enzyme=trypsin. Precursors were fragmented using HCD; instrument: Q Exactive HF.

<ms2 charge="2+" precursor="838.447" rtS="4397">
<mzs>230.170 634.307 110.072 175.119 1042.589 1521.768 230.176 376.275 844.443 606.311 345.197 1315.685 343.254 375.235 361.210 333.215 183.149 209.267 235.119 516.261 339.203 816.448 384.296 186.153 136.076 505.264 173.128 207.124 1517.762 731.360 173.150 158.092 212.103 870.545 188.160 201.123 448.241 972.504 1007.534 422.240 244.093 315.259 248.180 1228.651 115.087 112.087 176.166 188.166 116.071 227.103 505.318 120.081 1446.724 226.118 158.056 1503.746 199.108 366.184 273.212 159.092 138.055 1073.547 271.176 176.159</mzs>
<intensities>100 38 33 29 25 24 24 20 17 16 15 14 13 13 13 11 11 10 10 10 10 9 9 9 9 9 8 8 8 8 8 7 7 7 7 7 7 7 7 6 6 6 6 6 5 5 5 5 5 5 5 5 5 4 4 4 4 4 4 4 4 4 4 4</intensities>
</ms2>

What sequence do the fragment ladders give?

Converting the precursor at m/z 838.447 (2+) to neutral mass gives 1674.879 Da.

y ladder (C-terminus first), start = water + proton (19.018):
y1 175.119: +156.101 = R
y3 375.235: +200.116 = tentatively L/I + S, or T + V, order unknown
y(n) 1042.589: +667.354 = an open gap
y(n) 1228.651: +186.062 = tentatively W, or A + D, or E + G, order unknown
y(n) 1315.685: +87.034 = S
What remains between the final y ion and the whole peptide (MH+)? 360.20 = M with the terminal +229.16

For the b series, read from the N-terminus and start from a proton (1.007):
b1 361.210: +360.203 = M with the terminal +229.16
b2 448.241: +87.031 = S
b3 505.264: +57.023 = G
b4 634.307: +129.043 = E
b5 731.360: +97.053 = P
b6 844.443: +113.083 = L/I
b7 972.504: +128.061 = Q
b8 1073.547: +101.043 = T

Given the precursor mass, the b ion at 1073.547 and the y ion at 375.235 break bonds that are 228.11 apart: tentatively D + L/I, or E + V, or M + P, order unknown

So far the sequence reads (tmt)-MSGEPLQT<228.11><200.116>R, with masses in place of the unread parts. Each L may be isoleucine.

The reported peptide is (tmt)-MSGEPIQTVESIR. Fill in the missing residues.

VE accounts for the 228.11 gap (calc. 228.111).
SI accounts for the 200.116 gap (calc. 200.116).
Peptide mass: 1674.881 Da (calculated).

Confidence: confident
Matched peaks:
112.087: imm. R-NH3
158.092: y1-NH3
175.119: y1
230.170: cleaved tag
271.176: y2-NH3
333.215: a1
339.203: internal PIQ
361.210: b1
375.235: y3
448.241: b2
505.264: b3
606.311: y11-NH3²⁺
634.307: b4
731.360: b5
816.448: a6
844.443: b6
972.504: b7
1042.589: y9
1073.547: b8
1228.651: y11
1315.685: y12